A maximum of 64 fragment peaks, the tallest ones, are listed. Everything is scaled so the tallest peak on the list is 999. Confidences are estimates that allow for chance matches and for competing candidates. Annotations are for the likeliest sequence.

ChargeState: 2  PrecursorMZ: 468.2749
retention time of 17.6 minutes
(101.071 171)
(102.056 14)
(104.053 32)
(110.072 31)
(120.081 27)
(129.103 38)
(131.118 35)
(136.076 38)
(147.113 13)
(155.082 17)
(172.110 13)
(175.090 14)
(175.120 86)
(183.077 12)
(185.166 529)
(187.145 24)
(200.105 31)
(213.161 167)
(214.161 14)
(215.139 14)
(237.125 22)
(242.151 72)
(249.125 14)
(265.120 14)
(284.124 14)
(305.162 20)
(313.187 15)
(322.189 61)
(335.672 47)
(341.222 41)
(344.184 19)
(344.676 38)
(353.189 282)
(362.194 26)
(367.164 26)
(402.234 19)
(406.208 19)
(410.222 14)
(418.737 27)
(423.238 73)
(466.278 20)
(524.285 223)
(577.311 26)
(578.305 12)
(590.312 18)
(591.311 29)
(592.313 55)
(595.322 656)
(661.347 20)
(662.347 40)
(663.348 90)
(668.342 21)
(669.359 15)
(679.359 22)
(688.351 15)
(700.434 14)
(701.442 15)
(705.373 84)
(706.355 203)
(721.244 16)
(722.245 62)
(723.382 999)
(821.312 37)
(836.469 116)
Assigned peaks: 175.120 [y1], 322.189 [y2], 423.238 [y3], 524.285 [y4], 595.322 [y5], 723.382 [y6], 362.194 [y6++], 836.469 [y7], 418.737 [y7++], 213.161 [b2], 341.222 [b3], 305.162 [y2-NH3], 406.208 [y3-NH3], 577.311 [y5-H2O], 705.373 [y6-H2O], 706.355 [y6-NH3], 353.189 [y6-H2O++], 410.222 [y7-NH3++], 185.166 [a2], 172.110 [int. QA-CO], 200.105 [int. QA], 242.151 [int. LQ], 249.125 [int. TF], 313.187 [int. LQA], 101.071 [Q immonium], 120.081 [F immonium]
First choice: VLQATTFR
Confidence in the match: very high, 99%
Modified residues: none
Chemical formula: C42H70N12O12
Calculated mass: 934.5236 Da
Precursor error: +12.4 ppm
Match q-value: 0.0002
Protein: Uncharacterized protein (DVU_0255, Q72FF9)
Position in protein: 173-180
Measured neutral mass: 934.535 Da
Residues whose order the peaks leave open: none

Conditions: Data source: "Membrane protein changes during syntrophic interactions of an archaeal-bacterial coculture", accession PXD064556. Organisms in this study: Nitratidesulfovibrio vulgaris str. Hildenborough and Methanococcus maripaludis S2. Experimental condition: material: whole cells; medium: CCMA medium, anaerobic, 37 °C; time: stationary phase. Protein cleavage by trypsin. Acquired on Orbitrap Exploris 480 with HCD.